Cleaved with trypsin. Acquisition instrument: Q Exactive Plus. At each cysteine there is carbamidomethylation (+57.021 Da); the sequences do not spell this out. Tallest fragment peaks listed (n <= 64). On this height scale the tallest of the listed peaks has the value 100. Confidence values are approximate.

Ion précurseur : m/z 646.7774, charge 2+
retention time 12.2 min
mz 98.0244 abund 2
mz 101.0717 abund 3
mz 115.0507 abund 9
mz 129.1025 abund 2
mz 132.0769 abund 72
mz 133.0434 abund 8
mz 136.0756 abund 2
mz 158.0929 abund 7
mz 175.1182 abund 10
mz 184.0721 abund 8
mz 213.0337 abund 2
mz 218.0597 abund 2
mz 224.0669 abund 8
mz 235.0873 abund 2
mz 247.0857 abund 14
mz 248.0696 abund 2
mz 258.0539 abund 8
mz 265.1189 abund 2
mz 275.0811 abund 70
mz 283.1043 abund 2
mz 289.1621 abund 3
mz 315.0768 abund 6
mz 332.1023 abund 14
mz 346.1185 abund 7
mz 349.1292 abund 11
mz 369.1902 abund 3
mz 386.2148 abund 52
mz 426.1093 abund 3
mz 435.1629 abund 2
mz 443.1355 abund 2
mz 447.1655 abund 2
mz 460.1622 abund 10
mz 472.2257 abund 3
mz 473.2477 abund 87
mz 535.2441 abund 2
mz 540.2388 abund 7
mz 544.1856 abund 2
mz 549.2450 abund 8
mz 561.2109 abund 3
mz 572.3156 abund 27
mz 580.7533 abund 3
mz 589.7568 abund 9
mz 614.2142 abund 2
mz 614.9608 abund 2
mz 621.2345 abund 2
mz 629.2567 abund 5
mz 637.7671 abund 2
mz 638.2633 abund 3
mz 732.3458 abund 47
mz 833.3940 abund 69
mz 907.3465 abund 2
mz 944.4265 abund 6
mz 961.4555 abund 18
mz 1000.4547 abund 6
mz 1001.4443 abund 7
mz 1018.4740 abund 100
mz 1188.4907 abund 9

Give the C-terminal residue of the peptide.
Arginine, R.

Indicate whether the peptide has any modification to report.
No, there is none to report.

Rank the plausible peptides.
- NCGQTCVSPNR	firm, 99%

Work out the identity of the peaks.
y9	1018.4740
y4	473.2477
b2	275.0811
y7	833.3940
y3	386.2148
y6	732.3458
y5	572.3156
y8	961.4555
a2	247.0857
b3	332.1023
y1	175.1182
b4	460.1622
y10++	589.7568
b2-NH3	258.0539
imm C(cam)	133.0434
y9-NH3	1001.4443
y1-NH3	158.0929
internal CGQ	346.1185
b3-NH3	315.0768
y9-H2O	1000.4547
y8-NH3	944.4265
y8-H2O++	472.2257
y10-H2O++	580.7533
precursor-NH3++	638.2633
imm Q	101.0717
y3-NH3	369.1902
b5	561.2109
y2	289.1621
internal CGQT	447.1655
b4-NH3	443.1355
precursor-H2O++	637.7671
b8	907.3465
b5-NH3	544.1856
internal CG	218.0597

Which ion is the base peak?
Peak m/z 1018.4740 -> y9: the last 9 residues (GQTCVSPNR), charge 1+.